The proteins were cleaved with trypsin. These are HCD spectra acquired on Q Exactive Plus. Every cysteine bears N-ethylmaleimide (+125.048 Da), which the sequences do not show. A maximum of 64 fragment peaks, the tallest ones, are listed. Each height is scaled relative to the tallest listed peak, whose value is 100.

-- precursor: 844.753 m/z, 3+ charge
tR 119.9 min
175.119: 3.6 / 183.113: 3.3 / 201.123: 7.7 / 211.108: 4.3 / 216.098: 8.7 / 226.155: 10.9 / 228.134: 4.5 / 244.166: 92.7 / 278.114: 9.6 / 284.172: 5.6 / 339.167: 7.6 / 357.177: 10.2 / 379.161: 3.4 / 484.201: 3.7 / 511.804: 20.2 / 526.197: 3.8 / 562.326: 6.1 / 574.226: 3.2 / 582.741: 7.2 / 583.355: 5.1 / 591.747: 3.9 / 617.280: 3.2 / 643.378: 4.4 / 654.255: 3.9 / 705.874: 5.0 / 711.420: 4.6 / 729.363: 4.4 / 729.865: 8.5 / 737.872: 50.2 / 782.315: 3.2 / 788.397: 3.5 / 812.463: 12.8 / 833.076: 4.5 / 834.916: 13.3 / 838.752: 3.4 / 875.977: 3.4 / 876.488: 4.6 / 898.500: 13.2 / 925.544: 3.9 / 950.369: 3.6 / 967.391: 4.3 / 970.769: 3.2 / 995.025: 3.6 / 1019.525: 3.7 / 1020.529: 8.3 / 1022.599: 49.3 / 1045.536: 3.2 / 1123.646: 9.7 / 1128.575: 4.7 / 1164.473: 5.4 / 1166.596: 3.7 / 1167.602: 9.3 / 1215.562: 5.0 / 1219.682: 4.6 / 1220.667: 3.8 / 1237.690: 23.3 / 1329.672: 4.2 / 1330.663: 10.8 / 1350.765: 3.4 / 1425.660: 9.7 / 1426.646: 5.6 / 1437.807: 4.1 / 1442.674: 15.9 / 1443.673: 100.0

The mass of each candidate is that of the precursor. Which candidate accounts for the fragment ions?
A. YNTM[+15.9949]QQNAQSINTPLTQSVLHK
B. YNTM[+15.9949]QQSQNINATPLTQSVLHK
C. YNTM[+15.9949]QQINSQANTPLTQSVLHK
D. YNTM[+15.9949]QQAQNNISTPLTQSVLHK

The answer is A.

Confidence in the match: 99%
Assignments: 284.172 y2, 583.355 y5, 711.420 y6, 812.463 y7, 925.544 y8, 1022.599 y9, 511.804 y9++, 1123.646 y10, 562.326 y10++, 1237.690 y11, 1350.765 y12, 1437.807 y13, 875.977 y16++, 278.114 b2, 379.161 b3, 526.197 b4, 654.255 b5, 782.315 b6, 967.391 b8, 1219.682 y11-H2O, 1220.667 y11-NH3, 995.025 y18-H2O++, 950.369 b8-NH3, 1164.473 b10-H2O, 838.752 precursor-H2O+++
Likely interfering peptide: EVQYFNNYLRDPK/2 at m/z 843.42, with 244.166 y2, 357.177 b3, 1019.525 y8, 1166.596 y9, 1442.674 b11